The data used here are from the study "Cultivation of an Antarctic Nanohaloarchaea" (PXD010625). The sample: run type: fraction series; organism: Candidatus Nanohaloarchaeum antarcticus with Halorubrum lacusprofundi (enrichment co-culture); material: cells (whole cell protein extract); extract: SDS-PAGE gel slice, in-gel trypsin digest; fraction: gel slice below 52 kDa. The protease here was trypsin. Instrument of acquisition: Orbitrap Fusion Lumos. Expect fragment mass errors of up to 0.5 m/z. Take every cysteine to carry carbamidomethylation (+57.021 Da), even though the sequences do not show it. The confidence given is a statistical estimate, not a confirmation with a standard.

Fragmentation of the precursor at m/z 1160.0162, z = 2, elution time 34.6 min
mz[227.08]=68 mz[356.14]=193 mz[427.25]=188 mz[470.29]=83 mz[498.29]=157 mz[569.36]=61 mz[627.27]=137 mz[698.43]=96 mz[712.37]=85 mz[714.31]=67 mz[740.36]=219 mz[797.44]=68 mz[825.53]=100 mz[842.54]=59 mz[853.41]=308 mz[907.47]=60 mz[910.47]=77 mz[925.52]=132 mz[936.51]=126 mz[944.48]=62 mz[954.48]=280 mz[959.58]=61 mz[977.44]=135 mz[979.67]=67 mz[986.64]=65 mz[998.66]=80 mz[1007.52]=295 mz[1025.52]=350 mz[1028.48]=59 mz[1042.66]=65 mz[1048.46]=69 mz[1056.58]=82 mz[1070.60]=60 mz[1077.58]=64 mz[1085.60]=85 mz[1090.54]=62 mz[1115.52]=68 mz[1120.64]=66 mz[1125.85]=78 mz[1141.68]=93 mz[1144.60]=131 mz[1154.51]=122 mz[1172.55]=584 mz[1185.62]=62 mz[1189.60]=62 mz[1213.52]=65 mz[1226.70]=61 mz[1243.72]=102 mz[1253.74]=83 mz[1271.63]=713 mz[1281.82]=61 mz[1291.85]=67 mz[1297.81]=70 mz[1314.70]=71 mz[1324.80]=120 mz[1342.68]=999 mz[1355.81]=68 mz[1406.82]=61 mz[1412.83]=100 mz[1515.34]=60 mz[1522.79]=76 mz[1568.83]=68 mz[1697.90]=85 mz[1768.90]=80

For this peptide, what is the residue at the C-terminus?
Serine, written S.

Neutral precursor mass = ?
2318.018 Da, where the mass equals 2 times (m/z − 1.00728).

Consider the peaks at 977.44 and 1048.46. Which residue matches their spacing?
The spacing comes out at 71.02. That corresponds to alanine (A), residue mass 71.04.

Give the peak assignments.
977.44 y10
1048.46 y11
740.36 b7
853.41 b8
954.48 b9
1025.52 b10
1172.55 b11
1271.63 b12
1342.68 b13
1568.83 b15
1697.90 b16
1768.90 b17
1028.48 b20^2
959.58 y10-H2O
936.51 b9-H2O
1007.52 b10-H2O
1154.51 b11-H2O
1253.74 b12-H2O
1324.80 b13-H2O
712.37 a7
825.53 a8
1144.60 a11
1243.72 a12
1314.70 a13

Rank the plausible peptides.
DASAEEHLTAFVAPEEAAESSAS, almost certain

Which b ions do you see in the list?
b7, b8, b9, b10, b11, b12, b13, b15, b16, b17 and b20.

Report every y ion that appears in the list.
y10 and y11.

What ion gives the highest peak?
That peak, m/z 1342.68, is b13: the first 13 residues (DASAEEHLTAFVA), charge 1+.

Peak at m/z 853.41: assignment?
m/z 853.41 = b8; the first 8 residues (DASAEEHL), charge 1+.